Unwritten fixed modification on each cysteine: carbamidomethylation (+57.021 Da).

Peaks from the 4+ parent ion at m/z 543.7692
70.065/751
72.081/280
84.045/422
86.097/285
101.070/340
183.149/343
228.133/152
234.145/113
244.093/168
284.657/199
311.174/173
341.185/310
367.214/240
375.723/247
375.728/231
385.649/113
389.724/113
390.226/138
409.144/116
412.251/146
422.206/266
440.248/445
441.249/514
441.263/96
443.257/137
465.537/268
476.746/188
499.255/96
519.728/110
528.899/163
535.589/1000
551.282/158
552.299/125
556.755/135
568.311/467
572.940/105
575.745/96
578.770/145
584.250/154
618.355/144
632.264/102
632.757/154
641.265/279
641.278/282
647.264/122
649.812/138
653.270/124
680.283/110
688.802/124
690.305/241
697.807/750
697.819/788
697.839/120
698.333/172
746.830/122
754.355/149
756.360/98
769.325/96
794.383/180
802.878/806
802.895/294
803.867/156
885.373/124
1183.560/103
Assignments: y14+++ at 535.589 | y14++ at 802.878 | y12++ at 697.819 | immonium P at 70.065 | b6 at 568.311 | b5 at 440.248 | immonium E-H2O at 84.045 | immonium Q at 101.070 | b4 at 341.185 | immonium L/I at 86.097 | immonium V at 72.081 | y11++ at 641.265 | y12+++ at 465.537 | y4 at 422.206 | y14-NH3++ at 794.383 | internal-NE at 244.093 | b6-NH3 at 551.282 | y10++ at 584.250 | y11-NH3++ at 632.757 | internal-VQ at 228.133 | y13++ at 754.355 | y6 at 653.270 | y12-H2O++ at 688.802 | y2 at 234.145 | y9++ at 519.728 | y11-H2O++ at 632.264 | y10-NH3++ at 575.745
Leading candidate: SPVGVQPILNEHTFCAGMSK
Posterior probability: 99%
PTMs: only the fixed ones
Elemental formula: C94H150N26O29S2
Monoisotopic mass: 2171.0503 Da
Error: -1.2 ppm
Matched intensity: 55%
Cleavages seen: 11 of 19
Source protein: Haptoglobin (HP, P00738)
Residues: 326-345
Order taken from the database: S1-G4, H12-F14, C15-A16, G17-M18, S19-K20

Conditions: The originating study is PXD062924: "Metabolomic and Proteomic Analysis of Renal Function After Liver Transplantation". Sample from Homo sapiens. Serum digested with EasyPep kit; pooled serum depleted of HSA/immunoglobulin; reversed-phase AdvanceBio peptide mapping column, 0.1% formic acid/acetonitrile 51 min gradient; Agilent Q-TOF 6546, positive ESI, iterative MS/MS on pooled sample. The sample: run type: pooled QC; method: iterative MS/MS, 4 µl injection, HSA/immunoglobulin depleted. Proteolysis was carried out with trypsin. The method of fragmentation was CID.